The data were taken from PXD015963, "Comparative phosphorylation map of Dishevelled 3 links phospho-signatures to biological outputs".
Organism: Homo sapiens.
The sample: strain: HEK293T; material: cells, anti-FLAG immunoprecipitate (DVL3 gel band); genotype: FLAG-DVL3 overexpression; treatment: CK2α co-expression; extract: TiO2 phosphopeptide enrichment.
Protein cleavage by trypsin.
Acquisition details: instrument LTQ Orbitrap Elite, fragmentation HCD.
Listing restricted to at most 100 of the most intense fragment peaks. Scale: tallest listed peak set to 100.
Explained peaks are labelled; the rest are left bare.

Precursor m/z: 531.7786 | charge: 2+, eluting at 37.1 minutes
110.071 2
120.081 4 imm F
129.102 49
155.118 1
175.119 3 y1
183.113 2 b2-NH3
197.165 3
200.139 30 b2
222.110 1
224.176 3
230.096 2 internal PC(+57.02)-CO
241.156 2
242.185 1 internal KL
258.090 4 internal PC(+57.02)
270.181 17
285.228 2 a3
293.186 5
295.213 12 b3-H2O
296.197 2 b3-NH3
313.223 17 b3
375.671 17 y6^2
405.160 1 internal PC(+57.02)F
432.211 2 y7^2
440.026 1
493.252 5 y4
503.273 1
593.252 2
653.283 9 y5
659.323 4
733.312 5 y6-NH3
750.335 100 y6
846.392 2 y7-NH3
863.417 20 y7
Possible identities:
#1 AKLPC(+57.02)FNGR, 99%
Modified residues: carbamidomethylation on C5 | Formula: C46H75N15O12S | Calculated monoisotopic mass: 1061.5440 Da | Share of listed intensity explained: 72% | Backbone bonds with an ion: 5 of 8 | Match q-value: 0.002 | Precursor neutral mass: 1061.543 Da | Specificity: one end was not made by the enzyme